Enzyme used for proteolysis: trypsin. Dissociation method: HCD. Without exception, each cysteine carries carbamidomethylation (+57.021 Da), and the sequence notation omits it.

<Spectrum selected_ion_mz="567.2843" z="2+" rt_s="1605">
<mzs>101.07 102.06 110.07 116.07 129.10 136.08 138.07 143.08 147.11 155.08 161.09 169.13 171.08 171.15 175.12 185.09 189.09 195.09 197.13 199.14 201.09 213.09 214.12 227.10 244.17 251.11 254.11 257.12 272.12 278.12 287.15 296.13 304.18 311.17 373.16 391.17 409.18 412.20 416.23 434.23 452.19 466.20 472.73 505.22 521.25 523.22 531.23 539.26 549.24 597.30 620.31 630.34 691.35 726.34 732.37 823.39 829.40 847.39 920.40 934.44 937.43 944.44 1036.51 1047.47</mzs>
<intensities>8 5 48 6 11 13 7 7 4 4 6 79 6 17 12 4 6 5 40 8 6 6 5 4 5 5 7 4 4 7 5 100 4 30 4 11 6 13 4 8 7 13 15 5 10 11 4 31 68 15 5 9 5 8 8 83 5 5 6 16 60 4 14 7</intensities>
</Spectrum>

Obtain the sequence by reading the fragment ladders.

The neutral mass calculated from the precursor m/z 567.2843 and charge 2+ is 1132.554 Da.

With water plus a proton (19.018) as the starting point, the y ladder from the C-terminus reads:
y1 175.12: +156.10 = R
y 434.23: +259.11 = a gap (could be C(+57.02) + V, or M + Q, in either order)
y 597.30: +163.07 = Y
y 726.34: +129.04 = E
y 823.39: +97.05 = P
y 937.43: +114.04 = N
y 1036.51: +99.08 = V
Delta mass, final y ion to intact peptide (MH+): 97.05 = P

The b-ion series, read from the N-terminus, with a start of 1.007 (one proton):
b2 197.13: +196.12 = a gap (could be P + V, in either order)
b3 311.17: +114.04 = N

These steps get as far as PVNPEY<259.11>R, leaving the gaps open.

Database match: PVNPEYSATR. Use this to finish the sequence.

- SAT: calculated 259.117, observed 259.11
Whole peptide: calculated 1132.551 Da, measured 1132.554.

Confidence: 0.99
Peak identities:
| m/z | ion |
|---|---|
| 102.06 | immonium E |
| 136.08 | immonium Y |
| 169.13 | a(2)+ |
| 175.12 | y(1)+ |
| 197.13 | b(2)+ |
| 214.12 | internal VN |
| 227.10 | internal PE |
| 311.17 | b(3)+ |
| 412.20 | y(7)++ |
| 416.23 | y(4)-H2O+ |
| 434.23 | y(4)+ |
| 597.30 | y(5)+ |
| 726.34 | y(6)+ |
| 823.39 | y(7)+ |
| 920.40 | y(8)-NH3+ |
| 937.43 | y(8)+ |
| 1036.51 | y(9)+ |